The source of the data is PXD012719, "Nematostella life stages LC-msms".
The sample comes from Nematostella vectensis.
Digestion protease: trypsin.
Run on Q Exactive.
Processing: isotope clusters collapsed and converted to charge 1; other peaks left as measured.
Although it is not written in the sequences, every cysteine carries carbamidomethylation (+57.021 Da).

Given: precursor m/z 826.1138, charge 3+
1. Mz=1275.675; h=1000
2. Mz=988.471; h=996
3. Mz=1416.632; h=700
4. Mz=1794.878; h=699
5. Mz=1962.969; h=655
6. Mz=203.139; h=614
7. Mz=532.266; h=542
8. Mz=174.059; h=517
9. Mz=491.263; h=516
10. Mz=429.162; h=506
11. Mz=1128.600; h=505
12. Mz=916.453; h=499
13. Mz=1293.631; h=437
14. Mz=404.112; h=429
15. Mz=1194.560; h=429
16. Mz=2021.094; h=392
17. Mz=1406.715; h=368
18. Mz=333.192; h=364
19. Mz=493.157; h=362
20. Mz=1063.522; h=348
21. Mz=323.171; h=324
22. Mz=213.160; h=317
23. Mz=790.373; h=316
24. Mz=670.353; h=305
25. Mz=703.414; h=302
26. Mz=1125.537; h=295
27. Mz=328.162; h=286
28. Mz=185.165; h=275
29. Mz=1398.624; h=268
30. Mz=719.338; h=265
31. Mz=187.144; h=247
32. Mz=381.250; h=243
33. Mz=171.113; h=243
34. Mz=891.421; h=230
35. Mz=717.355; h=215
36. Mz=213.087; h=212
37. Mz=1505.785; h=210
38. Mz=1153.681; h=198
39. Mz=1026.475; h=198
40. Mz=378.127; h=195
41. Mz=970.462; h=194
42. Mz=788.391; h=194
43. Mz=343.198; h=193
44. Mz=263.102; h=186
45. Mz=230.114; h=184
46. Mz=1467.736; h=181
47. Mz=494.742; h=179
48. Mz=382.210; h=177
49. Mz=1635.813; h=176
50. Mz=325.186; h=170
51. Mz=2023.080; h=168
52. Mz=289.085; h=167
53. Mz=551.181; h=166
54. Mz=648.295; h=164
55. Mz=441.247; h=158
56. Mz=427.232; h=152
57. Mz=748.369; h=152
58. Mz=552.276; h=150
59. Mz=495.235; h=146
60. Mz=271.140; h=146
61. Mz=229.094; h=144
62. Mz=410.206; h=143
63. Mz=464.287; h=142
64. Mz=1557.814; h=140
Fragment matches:
203.139 y2 +AL
213.160 b2 +IV
381.250 b4 +PA
703.414 b8
1128.600 b12
1275.675 b13 +F
1406.715 b14 +M
1505.785 b15 +V
185.165 a2
Ranked matches:
* IVPAPGPAPEAQFMVTQIGGNVVAL: 0.90
Theoretical neutral mass: 2475.3196 Da | Mass error: +0.0 ppm | Share of listed intensity explained: 19% | Source protein: Tudor domain-containing protein (NEMVEDRAFT_v1g248415, A7T0X8) | Protein positions: 521-545 | Taxon: Nematostella vectensis | Observed mass: 2475.320 Da | Order not shown by the fragments: I1-V2, P3-A4, P5-A8, P9-Q12, T16-V23, A24-L25